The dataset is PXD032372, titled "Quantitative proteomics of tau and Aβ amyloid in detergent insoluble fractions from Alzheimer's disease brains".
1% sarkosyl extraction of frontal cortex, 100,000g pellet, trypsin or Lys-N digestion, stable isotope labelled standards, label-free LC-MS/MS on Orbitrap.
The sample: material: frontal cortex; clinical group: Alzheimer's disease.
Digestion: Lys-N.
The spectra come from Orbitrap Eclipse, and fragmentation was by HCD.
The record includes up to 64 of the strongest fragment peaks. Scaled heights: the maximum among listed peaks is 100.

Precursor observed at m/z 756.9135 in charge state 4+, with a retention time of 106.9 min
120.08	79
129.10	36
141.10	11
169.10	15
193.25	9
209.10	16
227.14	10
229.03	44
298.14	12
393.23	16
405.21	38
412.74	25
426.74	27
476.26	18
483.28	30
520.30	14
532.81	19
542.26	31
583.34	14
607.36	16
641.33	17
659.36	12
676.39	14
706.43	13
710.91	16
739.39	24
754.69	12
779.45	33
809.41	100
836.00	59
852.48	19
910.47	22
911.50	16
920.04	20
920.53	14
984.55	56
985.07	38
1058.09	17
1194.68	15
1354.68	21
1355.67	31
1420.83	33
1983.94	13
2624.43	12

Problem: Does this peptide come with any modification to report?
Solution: Yes, the peptide has carbamidomethylation on C6.

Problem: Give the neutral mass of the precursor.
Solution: 3023.625 Da, which is the difference m/z − 1.00728 multiplied by 4.

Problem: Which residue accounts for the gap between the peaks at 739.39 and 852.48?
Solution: Taking the difference yields 113.09, in agreement with leucine or isoleucine (L/I), residue mass 113.08.

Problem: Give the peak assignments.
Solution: immonium F (120.08), int(PA-CO) (141.10), int(PA) (169.10), int(AH) (209.10), int(PAE) (298.14), int(LAAH) (393.23), y8(2+) (405.21), b7(2+) (426.74), int(PAVHA) (476.26), b8(2+) (483.28), b9(2+) (532.81), y5 (542.26), b10(2+) (583.34), y6 (641.33), b13(2+) (710.91), b6 (739.39), b14(2+) (779.45), y8 (809.41), b15(2+) (836.00), b7 (852.48), y9 (910.47), b17(2+) (920.04), b18(2+) (984.55), b19(2+) (1058.09), y13 (1354.68), y13 iso1 (1355.67), b13 (1420.83)

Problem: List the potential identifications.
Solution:
1. KLLSHC(cam)LLVTLAAHLPAEFTPAVHASLD	firm, 99%

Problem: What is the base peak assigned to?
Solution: Assignment for m/z 809.41: y8, i.e. the last 8 residues (PAVHASLD), charge 1+.

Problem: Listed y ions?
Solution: y5, y6, y8, y9 and y13.